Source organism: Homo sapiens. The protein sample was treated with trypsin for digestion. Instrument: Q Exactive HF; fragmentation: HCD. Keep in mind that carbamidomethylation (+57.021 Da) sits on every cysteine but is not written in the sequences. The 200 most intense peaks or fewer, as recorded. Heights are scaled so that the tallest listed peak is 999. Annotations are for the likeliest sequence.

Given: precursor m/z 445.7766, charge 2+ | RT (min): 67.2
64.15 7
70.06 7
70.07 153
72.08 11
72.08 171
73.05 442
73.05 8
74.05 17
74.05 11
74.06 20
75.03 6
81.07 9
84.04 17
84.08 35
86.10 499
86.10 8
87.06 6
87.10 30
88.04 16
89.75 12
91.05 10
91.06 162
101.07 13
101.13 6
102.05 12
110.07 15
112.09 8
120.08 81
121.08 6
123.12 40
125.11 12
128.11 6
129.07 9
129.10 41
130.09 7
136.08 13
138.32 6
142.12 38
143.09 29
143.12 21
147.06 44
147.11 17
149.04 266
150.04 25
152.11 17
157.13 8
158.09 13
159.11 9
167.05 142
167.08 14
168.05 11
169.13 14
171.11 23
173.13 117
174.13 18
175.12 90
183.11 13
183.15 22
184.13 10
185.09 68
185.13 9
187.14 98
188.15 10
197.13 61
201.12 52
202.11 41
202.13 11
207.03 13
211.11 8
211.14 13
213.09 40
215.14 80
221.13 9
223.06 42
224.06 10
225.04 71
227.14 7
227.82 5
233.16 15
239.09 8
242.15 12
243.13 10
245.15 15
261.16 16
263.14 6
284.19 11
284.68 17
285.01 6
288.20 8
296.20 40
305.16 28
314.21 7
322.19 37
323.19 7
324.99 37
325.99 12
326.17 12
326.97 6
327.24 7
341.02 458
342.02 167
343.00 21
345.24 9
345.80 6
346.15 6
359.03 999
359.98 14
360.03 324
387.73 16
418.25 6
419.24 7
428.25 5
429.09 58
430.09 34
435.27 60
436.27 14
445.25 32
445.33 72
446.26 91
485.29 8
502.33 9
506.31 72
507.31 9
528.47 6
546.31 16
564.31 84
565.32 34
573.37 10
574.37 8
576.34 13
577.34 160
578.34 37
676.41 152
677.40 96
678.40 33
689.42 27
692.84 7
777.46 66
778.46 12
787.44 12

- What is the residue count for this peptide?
  Residue count: 8.

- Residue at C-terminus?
  Residue: arginine (R).

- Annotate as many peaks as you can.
  175.12 y1
322.19 y2
435.27 y3
506.31 y4
577.34 y5
676.41 y6
777.46 y7
215.14 b2
314.21 b3
158.09 y1-17
305.16 y2-17
418.25 y3-17
197.13 b2-18
296.20 b3-18
187.14 a2
242.15 internal-VAA
72.08 Imm-V
74.06 Imm-T
86.10 Imm-L/I
112.09 Imm-R-17
120.08 Imm-F
87.10 Imm-L/I iso1
121.08 Imm-F iso1
188.15 a2 iso1
323.19 y2 iso1
436.27 y3 iso1
507.31 y4 iso1
778.46 y7 iso1

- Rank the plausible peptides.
    LTVAAIFR 99%

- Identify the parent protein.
  Tubulin beta-2A chain (TUBB2A, Q13885), residues 311 to 318 (shared; other genes: 2).

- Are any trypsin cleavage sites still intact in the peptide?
  None were missed.

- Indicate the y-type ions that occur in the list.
  y1, y2, y3, y4, y5, y6 and y7.

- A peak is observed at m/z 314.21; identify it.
  The peak at m/z 314.21 belongs to b3, i.e. the first 3 residues (LTV), charge 1+.